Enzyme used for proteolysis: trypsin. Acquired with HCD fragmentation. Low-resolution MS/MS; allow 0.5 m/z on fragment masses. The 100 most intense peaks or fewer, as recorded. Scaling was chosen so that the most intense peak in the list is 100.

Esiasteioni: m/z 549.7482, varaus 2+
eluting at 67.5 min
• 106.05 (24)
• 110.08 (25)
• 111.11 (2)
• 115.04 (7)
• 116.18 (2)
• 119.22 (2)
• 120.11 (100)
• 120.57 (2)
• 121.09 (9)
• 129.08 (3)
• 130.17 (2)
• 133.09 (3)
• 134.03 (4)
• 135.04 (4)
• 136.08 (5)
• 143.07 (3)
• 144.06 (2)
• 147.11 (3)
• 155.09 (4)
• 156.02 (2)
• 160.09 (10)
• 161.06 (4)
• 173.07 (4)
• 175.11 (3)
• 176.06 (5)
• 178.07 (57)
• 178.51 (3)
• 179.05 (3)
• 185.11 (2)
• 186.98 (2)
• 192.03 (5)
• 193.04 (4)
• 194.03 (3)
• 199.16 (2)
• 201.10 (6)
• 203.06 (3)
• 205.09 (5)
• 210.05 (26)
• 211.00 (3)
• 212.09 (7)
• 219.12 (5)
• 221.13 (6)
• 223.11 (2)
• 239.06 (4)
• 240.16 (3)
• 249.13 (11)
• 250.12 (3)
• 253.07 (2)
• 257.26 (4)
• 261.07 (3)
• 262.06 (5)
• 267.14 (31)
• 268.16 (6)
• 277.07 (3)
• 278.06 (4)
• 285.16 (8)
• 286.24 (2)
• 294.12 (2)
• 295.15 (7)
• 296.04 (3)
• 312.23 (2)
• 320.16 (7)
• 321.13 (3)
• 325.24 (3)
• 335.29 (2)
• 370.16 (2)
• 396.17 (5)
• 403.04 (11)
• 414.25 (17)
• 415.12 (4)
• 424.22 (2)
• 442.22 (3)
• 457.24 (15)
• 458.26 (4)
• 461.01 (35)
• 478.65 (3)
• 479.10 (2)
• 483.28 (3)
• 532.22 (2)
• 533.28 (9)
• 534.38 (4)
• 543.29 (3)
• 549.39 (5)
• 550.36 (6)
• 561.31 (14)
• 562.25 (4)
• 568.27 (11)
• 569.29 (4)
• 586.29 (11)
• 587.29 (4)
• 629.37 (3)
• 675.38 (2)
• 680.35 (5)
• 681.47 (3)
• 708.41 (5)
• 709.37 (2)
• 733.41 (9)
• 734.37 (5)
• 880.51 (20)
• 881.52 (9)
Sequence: FFEHFGDLS
Confidence: 0.98
Modifications: none
Backbone bonds with an ion: 6 of 8
Termini: one end was not made by the enzyme
Order not shown by the fragments: G6-D7
Peak labels: 106.05 y1 +S | 219.12 y2 +L | 675.38 y6 | 403.04 y7++ +E | 295.15 b2 +FF | 424.22 b3 +E | 561.31 b4 +H | 708.41 b5 +F | 880.51 b7 +GD | 277.07 b2-H2O | 543.29 b4-H2O | 267.14 a2 | 396.17 a3 | 533.28 a4 | 110.08 Imm-H | 562.25 b4 iso1 | 709.37 b5 iso1 | 881.52 b7 iso1